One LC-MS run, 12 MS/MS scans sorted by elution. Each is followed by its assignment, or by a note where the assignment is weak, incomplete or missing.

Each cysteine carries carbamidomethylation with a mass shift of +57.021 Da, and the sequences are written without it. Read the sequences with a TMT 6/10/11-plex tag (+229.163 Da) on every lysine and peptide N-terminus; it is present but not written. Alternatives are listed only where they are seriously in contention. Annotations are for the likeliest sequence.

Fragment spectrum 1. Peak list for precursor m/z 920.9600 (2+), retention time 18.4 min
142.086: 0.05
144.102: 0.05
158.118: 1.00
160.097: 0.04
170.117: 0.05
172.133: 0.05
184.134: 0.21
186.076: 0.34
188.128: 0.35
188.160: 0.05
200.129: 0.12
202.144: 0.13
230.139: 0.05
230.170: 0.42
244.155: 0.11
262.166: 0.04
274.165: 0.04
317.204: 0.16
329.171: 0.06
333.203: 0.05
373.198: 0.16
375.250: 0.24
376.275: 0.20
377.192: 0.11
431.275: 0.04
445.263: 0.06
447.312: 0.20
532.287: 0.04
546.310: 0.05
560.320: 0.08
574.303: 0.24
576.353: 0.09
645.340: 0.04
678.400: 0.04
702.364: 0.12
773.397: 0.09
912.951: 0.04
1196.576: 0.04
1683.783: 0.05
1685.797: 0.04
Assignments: y1 +K 376.275; y2 +A 447.312; y3 +E 576.353; y10 1196.576; b1 +S 317.204; b2 +Q 445.263; b3 +E 574.303; b4 +A 645.340; b5 +G 702.364; b6 +A 773.397; a3 546.310; intact tag 230.170
Likeliest peptide: SQEAGASGCSTEAK
Certainty: very high, 99%
Mods: only the fixed ones
Chemical formula: C68[13C]8H127N19[15N]2O29S
Explained intensity: 32%
Neutral mass: 1839.905 Da
Order not fixed by the main ion series: S7-T11

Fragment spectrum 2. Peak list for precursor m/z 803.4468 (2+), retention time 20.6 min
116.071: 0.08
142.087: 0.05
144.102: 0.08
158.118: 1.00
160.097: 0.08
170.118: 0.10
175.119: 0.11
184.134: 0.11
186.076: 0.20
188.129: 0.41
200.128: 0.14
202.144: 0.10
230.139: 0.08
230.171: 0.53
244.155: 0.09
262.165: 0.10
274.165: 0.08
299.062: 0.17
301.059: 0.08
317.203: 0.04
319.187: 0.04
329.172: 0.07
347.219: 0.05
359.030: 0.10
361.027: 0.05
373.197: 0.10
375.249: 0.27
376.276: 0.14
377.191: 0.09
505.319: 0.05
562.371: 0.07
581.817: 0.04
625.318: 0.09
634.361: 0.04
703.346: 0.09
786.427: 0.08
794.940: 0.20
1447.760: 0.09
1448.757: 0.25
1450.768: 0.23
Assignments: y1 +K 376.276; y2 +E 505.319; y3 +E 634.361; b1 +S 317.203; b4 +QEE 703.346; precursor-NH3 2+ 794.940; intact tag 230.171
Likeliest peptide: SQEELREEK
Certainty: high, 90%
Mods: only the fixed ones
Chemical formula: C62[13C]8H118N16[15N]2O24
Explained intensity: 19%
Neutral mass: 1604.879 Da
Order not fixed by the main ion series: Q2-E4, L5-R6

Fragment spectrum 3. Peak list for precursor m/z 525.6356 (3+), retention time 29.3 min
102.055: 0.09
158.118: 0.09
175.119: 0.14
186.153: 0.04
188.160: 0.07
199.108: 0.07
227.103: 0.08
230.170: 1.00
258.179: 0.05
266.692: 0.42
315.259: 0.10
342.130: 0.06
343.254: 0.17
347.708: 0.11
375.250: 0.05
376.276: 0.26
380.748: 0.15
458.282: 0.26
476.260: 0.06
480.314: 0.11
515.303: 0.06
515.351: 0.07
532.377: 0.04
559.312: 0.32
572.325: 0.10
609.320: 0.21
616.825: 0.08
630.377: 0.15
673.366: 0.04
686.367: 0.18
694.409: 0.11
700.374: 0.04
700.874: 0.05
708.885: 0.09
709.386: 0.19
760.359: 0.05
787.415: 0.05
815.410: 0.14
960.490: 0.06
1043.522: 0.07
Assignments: y1 +K 376.276; y2 +R 532.377; y2 2+ 266.692; y4 2+ +LD 380.748; y8 2+ 559.312; y9 2+ +D 616.825; b1 +I 343.254; b2 +D 458.282; b3 +G 515.303; b4 +G 572.325; b5 +N 686.367; b6 +E 815.410; b8 +LD 1043.522; y2-NH3 515.351; y2-NH3 2+ 258.179; y3-NH3 630.377; a1 315.259; a6 787.415; immonium E 102.055; intact tag 230.170
Likeliest peptide: IDGGNELDRK
Certainty: very high, 99%
Mods: only the fixed ones
Chemical formula: C61[13C]8H117N17[15N]2O22
Explained intensity: 69%
Neutral mass: 1573.885 Da
Order not fixed by the main ion series: L7-D8

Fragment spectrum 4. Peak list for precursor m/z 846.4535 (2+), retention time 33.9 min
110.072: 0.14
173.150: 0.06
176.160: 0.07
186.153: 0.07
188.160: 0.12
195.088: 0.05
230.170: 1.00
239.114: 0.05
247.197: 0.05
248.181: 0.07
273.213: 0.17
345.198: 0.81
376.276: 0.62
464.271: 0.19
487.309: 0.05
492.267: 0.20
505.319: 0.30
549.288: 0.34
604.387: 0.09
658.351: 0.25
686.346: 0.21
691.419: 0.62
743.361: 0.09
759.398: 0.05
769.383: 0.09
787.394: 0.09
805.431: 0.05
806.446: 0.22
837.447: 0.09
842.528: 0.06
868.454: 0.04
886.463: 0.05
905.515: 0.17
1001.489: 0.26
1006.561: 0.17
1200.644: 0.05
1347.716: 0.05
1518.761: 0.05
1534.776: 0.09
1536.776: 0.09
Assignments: y1 +K 376.276; y2 +E 505.319; y3 +V 604.387; y4 +S 691.419; y5 +D 806.446; y6 +V 905.515; y7 +T 1006.561; y9 +GH 1200.644; y10 +F 1347.716; b1 +D 345.198; b2 +F 492.267; b3 +G 549.288; b4 +H 686.346; b5 +T 787.394; b6 +V 886.463; b7 +D 1001.489; y2-H2O 487.309; b5-H2O 769.383; b6-H2O 868.454; a2 464.271; a4 658.351; a5 759.398; precursor-H2O 2+ 837.447; internal GH 195.088; internal HT 239.114; immonium H 110.072; intact tag 230.170
Likeliest peptide: DFGHTVDSVEK
Certainty: very high, 99%
Mods: only the fixed ones
Chemical formula: C69[13C]8H120N16[15N]2O24
Explained intensity: 86%
Neutral mass: 1690.892 Da
Order not fixed by the main ion series: none

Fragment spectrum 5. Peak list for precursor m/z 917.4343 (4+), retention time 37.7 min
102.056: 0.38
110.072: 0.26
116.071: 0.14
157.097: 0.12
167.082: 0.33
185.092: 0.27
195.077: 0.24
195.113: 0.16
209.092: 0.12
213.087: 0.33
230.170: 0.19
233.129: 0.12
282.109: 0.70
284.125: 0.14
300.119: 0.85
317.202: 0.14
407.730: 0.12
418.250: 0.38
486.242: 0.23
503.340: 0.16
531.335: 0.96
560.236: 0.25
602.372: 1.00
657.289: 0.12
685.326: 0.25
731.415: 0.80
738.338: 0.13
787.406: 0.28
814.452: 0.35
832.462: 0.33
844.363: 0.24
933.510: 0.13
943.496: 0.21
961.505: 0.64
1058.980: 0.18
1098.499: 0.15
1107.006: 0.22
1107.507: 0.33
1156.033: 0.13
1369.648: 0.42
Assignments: y4 486.242; y7 +STL 787.406; y12 1369.648; y12 2+ 685.326; y19 2+ 1107.006; y19 3+ 738.338; b1 +S 317.202; b2 +T 418.250; b3 +L 531.335; b4 +A 602.372; b5 +E 731.415; b6 +T 832.462; b7 +E 961.505; y19-NH3 2+ 1098.499; b6-H2O 814.452; b7-H2O 943.496; a3 503.340; a7 933.510; internal PS-CO 157.097; internal PS-H2O 167.082; internal PS 185.092; internal PP 195.113; internal DP 213.087; internal PSD-H2O 282.109; internal PSD 300.119; internal PPYSD 560.236; internal PPPYSD 657.289; immonium E 102.056; immonium H 110.072; intact tag 230.170; y19 2+ isotope 1107.507
Likeliest peptide: STLAETEPSDPPPPYSDFHPNNQESTLSHSR
Certainty: high, 90%
Mods: only the fixed ones
Chemical formula: C155[13C]4H237N42[15N]O57
Explained intensity: 89%
Neutral mass: 3665.708 Da
Order not fixed by the main ion series: P8-P12, P13-H19, P20-E24, S25-L27, S28-R31

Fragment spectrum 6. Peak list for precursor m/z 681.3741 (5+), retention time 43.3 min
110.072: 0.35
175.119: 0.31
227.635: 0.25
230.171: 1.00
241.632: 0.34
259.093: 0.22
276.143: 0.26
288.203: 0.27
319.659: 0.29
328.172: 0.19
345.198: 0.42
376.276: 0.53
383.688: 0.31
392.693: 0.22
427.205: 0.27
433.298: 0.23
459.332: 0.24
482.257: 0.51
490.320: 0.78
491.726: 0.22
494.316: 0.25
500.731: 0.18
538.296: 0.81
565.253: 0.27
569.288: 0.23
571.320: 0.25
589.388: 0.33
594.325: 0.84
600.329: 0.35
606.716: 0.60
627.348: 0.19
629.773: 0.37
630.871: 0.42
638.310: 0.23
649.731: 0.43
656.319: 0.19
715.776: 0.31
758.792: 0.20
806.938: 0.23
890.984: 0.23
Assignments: y1 +K 376.276; y4 2+ +ALK 459.332; y10 3+ 606.716; y11 3+ +E 649.731; y13 3+ +VV 715.776; y14 3+ +E 758.792; b1 +D 345.198; b2 +H 482.257; b2 2+ 241.632; b3 +S 569.288; b4 +S 656.319; b5 2+ +Q 392.693; b7 2+ +SE 500.731; b8 2+ +E 565.253; b9 2+ +E 629.773; b3-H2O 2+ 276.143; b4-H2O 638.310; b4-H2O 2+ 319.659; b5-H2O 2+ 383.688; b6-H2O 2+ 427.205; b7-H2O 2+ 491.726; internal EE 259.093; immonium H 110.072; intact tag 230.171
Likeliest peptide: DHSSQSEEEVVEGEKEVEALKK
Certainty: very high, 99%
Mods: only the fixed ones
Chemical formula: C135[13C]16H248N32[15N]4O51
Explained intensity: 58%
Neutral mass: 3401.834 Da
Order not fixed by the main ion series: S6-E7, G13-E18, A19-K21

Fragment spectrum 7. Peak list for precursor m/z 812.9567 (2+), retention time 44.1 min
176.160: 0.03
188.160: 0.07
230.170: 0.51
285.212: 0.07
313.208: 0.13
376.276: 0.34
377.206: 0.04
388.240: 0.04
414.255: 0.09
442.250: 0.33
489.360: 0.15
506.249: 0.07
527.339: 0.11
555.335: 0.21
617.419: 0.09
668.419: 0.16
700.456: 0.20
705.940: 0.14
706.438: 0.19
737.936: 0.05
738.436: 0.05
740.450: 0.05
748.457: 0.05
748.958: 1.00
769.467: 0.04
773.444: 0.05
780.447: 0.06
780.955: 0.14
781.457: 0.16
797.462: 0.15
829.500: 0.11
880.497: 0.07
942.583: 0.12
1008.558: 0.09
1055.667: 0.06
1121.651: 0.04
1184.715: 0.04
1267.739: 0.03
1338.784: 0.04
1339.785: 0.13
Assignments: y1 +K 376.276; y2 +L 489.360; y3 +Q 617.419; b1 +M[+15.9949] 377.206; b2 +E 506.249; y4-CH4SO 700.456; y5-CH4SO 829.500; y6-CH4SO 942.583; y7-CH4SO 1055.667; y8-CH4SO 1184.715; b2-CH4SO 442.250; b3-CH4SO 555.335; b4-CH4SO 668.419; b5-CH4SO 797.462; precursor-CH4SO 2+ 780.955; intact tag 230.170; precursor-CH4SO 2+ isotope 781.457
Likeliest peptide: M[+15.9949]EILEM[+15.9949]QLK
Certainty: high, 90%
Mods: oxidation on M1 and oxidation on M6
Chemical formula: C65[13C]8H127N13[15N]2O21S2
Explained intensity: 52%
Neutral mass: 1623.899 Da
Order not fixed by the main ion series: I3-M6

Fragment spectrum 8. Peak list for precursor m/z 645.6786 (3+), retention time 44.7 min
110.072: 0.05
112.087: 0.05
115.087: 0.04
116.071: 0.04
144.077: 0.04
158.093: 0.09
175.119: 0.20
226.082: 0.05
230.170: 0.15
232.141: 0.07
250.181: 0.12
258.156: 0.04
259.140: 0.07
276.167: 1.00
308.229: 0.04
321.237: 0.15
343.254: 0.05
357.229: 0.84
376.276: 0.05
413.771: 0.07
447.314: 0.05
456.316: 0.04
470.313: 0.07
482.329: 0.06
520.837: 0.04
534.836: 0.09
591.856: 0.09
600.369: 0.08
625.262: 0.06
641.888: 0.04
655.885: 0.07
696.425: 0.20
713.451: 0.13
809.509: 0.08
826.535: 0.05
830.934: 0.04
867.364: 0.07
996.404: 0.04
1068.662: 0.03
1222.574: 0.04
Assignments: y1 +R 175.119; y2 +T 276.167; y10 1222.574; b1 +I 343.254; b2 2+ +R 250.181; b4 +VD 713.451; b4 2+ 357.229; y1-NH3 158.093; y2-H2O 258.156; y2-NH3 259.140; b2-NH3 482.329; b4-NH3 696.425; immonium R-NH3 112.087; intact tag 230.170
Likeliest peptide: IRVDTLENQVM[+15.9949]DTR
Certainty: low, 55%
Other possibilities: IRVDLTENQVM[+15.9949]DTR (very low, 30%)
Neutral mass: 1934.014 Da

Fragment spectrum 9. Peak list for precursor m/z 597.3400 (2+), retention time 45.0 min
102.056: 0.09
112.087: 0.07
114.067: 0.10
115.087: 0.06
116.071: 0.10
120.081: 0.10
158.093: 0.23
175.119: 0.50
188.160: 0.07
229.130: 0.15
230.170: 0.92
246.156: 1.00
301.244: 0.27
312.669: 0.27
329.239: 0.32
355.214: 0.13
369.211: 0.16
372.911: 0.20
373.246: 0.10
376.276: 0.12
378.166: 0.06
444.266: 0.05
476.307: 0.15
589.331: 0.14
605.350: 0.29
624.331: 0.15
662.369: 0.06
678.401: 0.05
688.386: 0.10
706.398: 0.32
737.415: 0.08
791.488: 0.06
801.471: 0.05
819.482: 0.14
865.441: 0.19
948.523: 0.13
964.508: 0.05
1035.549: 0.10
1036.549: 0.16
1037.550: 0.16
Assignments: y1 +R 175.119; y2 +A 246.156; y5 +TLE 589.331; y7 +FE 865.441; b1 +V 329.239; b2 +F 476.307; b3 +E 605.350; b4 +T 706.398; b5 +L 819.482; b6 +E 948.523; y1-NH3 158.093; y2-NH3 229.130; b4-H2O 688.386; b5-H2O 801.471; a1 301.244; a4 678.401; a5 791.488; internal FET 378.166; immonium E 102.056; immonium R-NH3 112.087; immonium F 120.081; intact tag 230.170
Likeliest peptide: VFETLEAR
Certainty: very high, 99%
Mods: only the fixed ones
Chemical formula: C51[13C]4H89N12[15N]O16
Explained intensity: 71%
Neutral mass: 1192.665 Da
Order not fixed by the main ion series: none

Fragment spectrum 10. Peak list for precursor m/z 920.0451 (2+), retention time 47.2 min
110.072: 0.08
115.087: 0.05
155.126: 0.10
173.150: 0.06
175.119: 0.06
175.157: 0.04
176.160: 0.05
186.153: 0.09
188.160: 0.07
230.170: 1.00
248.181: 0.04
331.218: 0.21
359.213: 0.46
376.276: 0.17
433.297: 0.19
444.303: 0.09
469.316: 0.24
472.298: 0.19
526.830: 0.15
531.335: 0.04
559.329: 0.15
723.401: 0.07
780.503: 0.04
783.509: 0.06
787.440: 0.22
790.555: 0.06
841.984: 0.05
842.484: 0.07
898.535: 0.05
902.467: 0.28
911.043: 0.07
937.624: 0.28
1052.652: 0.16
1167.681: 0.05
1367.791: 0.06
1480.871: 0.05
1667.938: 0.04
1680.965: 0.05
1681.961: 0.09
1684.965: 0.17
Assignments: y1 +K 376.276; y2 +G 433.297; y3 +K 790.555; y4 +F 937.624; y5 +D 1052.652; y5 2+ 526.830; y6 +D 1167.681; y8 +SL 1367.791; y9 +L 1480.871; b1 +E 359.213; b2 +L 472.298; b3 +S 559.329; b5 +LD 787.440; b6 +D 902.467; b9-H2O 2+ 723.401; a1 331.218; a2 444.303; a3 531.335; precursor-H2O 2+ 911.043; intact tag 230.170
Likeliest peptide: ELSLDDFKGK
Certainty: very high, 99%
Mods: only the fixed ones
Chemical formula: C75[13C]12H142N15[15N]3O24
Explained intensity: 72%
Neutral mass: 1838.076 Da
Order not fixed by the main ion series: none

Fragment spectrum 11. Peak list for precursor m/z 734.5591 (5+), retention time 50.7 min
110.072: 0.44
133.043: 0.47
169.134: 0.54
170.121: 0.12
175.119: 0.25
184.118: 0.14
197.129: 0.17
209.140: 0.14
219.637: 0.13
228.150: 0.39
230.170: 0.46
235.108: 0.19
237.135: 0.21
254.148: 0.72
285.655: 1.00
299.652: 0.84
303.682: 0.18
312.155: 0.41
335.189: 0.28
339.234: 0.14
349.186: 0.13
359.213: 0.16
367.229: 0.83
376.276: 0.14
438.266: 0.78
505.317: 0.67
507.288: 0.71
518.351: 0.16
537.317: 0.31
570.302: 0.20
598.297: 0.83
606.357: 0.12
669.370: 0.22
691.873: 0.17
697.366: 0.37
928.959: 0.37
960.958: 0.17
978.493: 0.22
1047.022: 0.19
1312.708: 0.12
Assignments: y1 +R 175.119; y9 2+ 537.317; y17 2+ 960.958; b1 +H 367.229; b1 2+ 184.118; b2 +A 438.266; b2 2+ 219.637; b3 +C 598.297; b3 2+ 299.652; b4 +V 697.366; b4 2+ 349.186; y9-CH4SO 2+ 505.317; y17-CH4SO 2+ 928.959; a1 339.234; a3 570.302; a4 669.370; internal PVD 312.155; immonium H 110.072; immonium C(cam) 133.043; intact tag 230.170
Likeliest peptide: HACVPVDFEEVHVSSNADEEDIRNAIM[+15.9949]AIR
Certainty: low, 60%
Other possibilities: other (low, 40%)
Neutral mass: 3667.759 Da

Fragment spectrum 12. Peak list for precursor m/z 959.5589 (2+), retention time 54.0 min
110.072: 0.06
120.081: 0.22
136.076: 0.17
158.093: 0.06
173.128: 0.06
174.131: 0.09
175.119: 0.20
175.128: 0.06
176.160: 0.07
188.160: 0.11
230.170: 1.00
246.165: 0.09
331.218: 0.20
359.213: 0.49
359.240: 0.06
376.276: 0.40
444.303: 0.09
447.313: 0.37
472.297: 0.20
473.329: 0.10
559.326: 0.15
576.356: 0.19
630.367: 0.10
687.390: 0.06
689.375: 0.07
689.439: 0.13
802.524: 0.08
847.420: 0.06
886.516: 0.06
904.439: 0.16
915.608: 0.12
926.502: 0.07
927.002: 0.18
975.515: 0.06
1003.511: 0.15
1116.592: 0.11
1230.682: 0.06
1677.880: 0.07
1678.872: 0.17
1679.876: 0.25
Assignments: y1 +K 376.276; y2 +A 447.313; y3 +E 576.356; y4 +I 689.439; y5 +L 802.524; y6 +L 915.608; b1 +E 359.213; b2 +I 472.297; b3 +S 559.326; b4 +A 630.367; b5 +G 687.390; b6 +C 847.420; b7 +G 904.439; b8 +V 1003.511; b9 +L 1116.592; a1 331.218; a2 444.303; a8 975.515; intact tag 230.170
Likeliest peptide: EISAGCGVLLIEAK
Certainty: very high, 99%
Mods: only the fixed ones
Chemical formula: C79[13C]8H150N18[15N]2O25S
Explained intensity: 64%
Neutral mass: 1917.103 Da
Order not fixed by the main ion series: none

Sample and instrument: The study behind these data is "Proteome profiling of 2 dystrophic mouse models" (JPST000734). Derived from Mus musculus. Experimental condition: strain: C57BL/6 background; material: tibialis anterior muscle; health: mixed: healthy and Duchenne muscular dystrophy models; time: 16 weeks of age; multiplexed genotypes: wild type, mdx, mdx52 (3 mice each); fraction: IEF fraction 48. Protein cleavage by trypsin. MS2 spectra: HCD, acquired on Q Exactive.